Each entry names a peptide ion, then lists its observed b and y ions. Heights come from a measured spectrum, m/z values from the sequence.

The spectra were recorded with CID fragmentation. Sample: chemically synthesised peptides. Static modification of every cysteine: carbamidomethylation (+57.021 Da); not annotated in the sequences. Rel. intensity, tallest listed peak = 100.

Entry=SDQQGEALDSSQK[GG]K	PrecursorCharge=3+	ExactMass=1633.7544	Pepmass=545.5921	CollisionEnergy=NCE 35
M/Z, RelativeIntensity, assignment
195.129, 3, y(2)++
203.066, 20, b(2)
259.158, 2, y(3)++
302.674, 9, y(4)++
331.125, 8, b(3)
346.190, 21, y(5)++
389.251, 14, y(2)
403.704, 19, y(6)++
459.183, 26, b(4)
460.246, 22, y(7)++
495.764, 48, y(8)++
516.205, 26, b(5)
517.309, 40, y(3)
560.286, 11, y(9)++
588.796, 80, y(10)++
604.341, 23, y(4)
645.247, 61, b(6)
652.826, 62, y(11)++
691.373, 29, y(5)
716.285, 19, b(7)
716.855, 100, y(12)++
744.832, 16, b(13)++
774.368, 11, y(13)++
806.400, 27, y(6)
829.369, 7, b(8)
919.484, 2, y(7)
944.396, 3, b(9)
990.521, 1, y(8)

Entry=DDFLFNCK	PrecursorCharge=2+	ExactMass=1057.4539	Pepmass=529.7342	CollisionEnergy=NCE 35
M/Z, RelativeIntensity, assignment
231.061, 10, b(2)
307.143, 6, y(2)
378.130, 42, b(3)
414.707, 27, y(6)++
421.186, 36, y(3)
491.214, 50, b(4)
568.255, 100, y(4)
638.282, 23, b(5)
681.339, 42, y(5)
752.325, 3, b(6)
828.407, 24, y(6)
912.356, 2, b(7)

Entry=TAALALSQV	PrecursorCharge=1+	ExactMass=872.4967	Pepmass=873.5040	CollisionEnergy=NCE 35
M/Z, RelativeIntensity, assignment
357.213, 1, b(4)
428.250, 8, b(5)
446.261, 4, y(4)
517.298, 4, y(5)
541.334, 27, b(6)
628.366, 19, b(7)
630.382, 7, y(6)
701.419, 4, y(7)
756.425, 100, b(8)
772.456, 1, y(8)

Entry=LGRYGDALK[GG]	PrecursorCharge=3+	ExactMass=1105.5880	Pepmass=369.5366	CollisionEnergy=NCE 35
M/Z, RelativeIntensity, assignment
187.624, 3, y(2)++
223.142, 1, y(3)++
261.156, 22, y(1)
309.166, 1, y(5)++
331.666, 74, b(6)++
374.240, 7, y(2)
423.727, 15, b(8)++
445.277, 2, y(3)
468.749, 3, y(7)++
497.259, 100, y(8)++
662.326, 3, b(6)
733.363, 9, b(7)

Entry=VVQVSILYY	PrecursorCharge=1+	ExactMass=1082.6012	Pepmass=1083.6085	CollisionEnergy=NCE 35
M/Z, RelativeIntensity, assignment
327.203, 1, b(3)
426.271, 2, b(4)
513.303, 2, b(5)
626.387, 12, b(6)
658.345, 2, y(5)
739.471, 45, b(7)
757.413, 2, y(6)
885.472, 9, y(7)
902.535, 100, b(8)

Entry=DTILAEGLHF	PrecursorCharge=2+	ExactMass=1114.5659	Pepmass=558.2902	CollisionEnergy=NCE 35
M/Z, RelativeIntensity, assignment
166.086, 4, y(1)
217.082, 9, b(2)
301.650, 1, y(5)++
303.145, 40, y(2)
330.166, 40, b(3)
393.711, 2, y(7)++
416.229, 10, y(3)
443.250, 60, b(4)
450.253, 37, y(8)++
473.251, 62, y(4)
475.751, 34, b(9)++
500.777, 9, y(9)++
514.287, 55, b(5)
602.293, 57, y(5)
643.330, 44, b(6)
673.330, 100, y(6)
700.351, 11, b(7)
786.414, 82, y(7)
813.435, 33, b(8)
899.499, 18, y(8)
950.494, 30, b(9)

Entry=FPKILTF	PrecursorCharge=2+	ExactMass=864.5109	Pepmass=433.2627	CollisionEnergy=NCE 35
M/Z, RelativeIntensity, assignment
166.086, 63, y(1)
243.657, 6, b(4)++
245.128, 9, b(2)
267.134, 28, y(2)
300.199, 2, b(5)++
311.202, 1, y(5)++
350.723, 25, b(6)++
359.729, 49, y(6)++
373.223, 5, b(3)
380.218, 5, y(3)
486.307, 5, b(4)
493.302, 3, y(4)
599.392, 35, b(5)
621.397, 23, y(5)
700.439, 100, b(6)
718.450, 34, y(6)

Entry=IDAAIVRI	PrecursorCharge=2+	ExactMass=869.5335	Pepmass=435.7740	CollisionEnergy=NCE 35
M/Z, RelativeIntensity, assignment
132.102, 4, y(1)
229.118, 59, b(2)
250.681, 1, y(4)++
288.203, 18, y(2)
300.155, 27, b(3)
321.719, 7, y(6)++
370.227, 40, b(7)++
371.193, 56, b(4)
379.232, 2, y(7)++
387.271, 97, y(3)
484.277, 40, b(5)
500.355, 92, y(4)
571.393, 38, y(5)
583.345, 8, b(6)
642.430, 100, y(6)
739.446, 20, b(7)
757.457, 19, y(7)

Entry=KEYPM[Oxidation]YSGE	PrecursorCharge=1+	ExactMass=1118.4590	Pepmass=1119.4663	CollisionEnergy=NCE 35
M/Z, RelativeIntensity, assignment
421.208, 2, b(3)
455.177, 5, y(4)
602.213, 3, y(5)
665.296, 7, b(5)
699.265, 100, y(6)
828.360, 17, b(6)
862.329, 44, y(7)
915.392, 22, b(7)
972.413, 12, b(8)
991.371, 6, y(8)

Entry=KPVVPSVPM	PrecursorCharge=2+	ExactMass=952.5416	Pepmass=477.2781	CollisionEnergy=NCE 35
M/Z, RelativeIntensity, assignment
226.155, 1, b(2)
247.111, 77, y(2)
325.223, 1, b(3)
346.180, 1, y(3)
402.753, 8, b(8)++
424.292, 16, b(4)
530.264, 15, y(5)
608.377, 2, b(6)
629.333, 2, y(6)
707.445, 100, b(7)

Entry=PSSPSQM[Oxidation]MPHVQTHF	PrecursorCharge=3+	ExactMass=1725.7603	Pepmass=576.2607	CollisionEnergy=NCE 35
M/Z, RelativeIntensity, assignment
166.086, 1, y(1)
185.092, 10, b(2)
202.600, 2, y(3)++
272.124, 10, b(3)
303.145, 5, y(2)
316.164, 1, y(5)++
369.177, 2, b(4)
384.693, 4, y(6)++
404.193, 7, y(3)
433.219, 12, y(7)++
456.209, 8, b(5)
498.740, 5, y(8)++
532.251, 28, y(4)
548.731, 32, b(10)++
584.267, 3, b(6)
598.265, 3, b(11)++
631.320, 12, y(5)
636.287, 12, y(10)++
662.295, 12, b(12)++
679.803, 28, y(11)++
712.818, 9, b(13)++
728.329, 100, y(12)++
731.303, 5, b(7)
768.379, 4, y(6)
771.845, 74, y(13)++
781.348, 25, b(14)++
815.361, 73, y(14)++
862.343, 2, b(8)
865.432, 31, y(7)
996.472, 2, y(8)
1143.507, 1, y(9)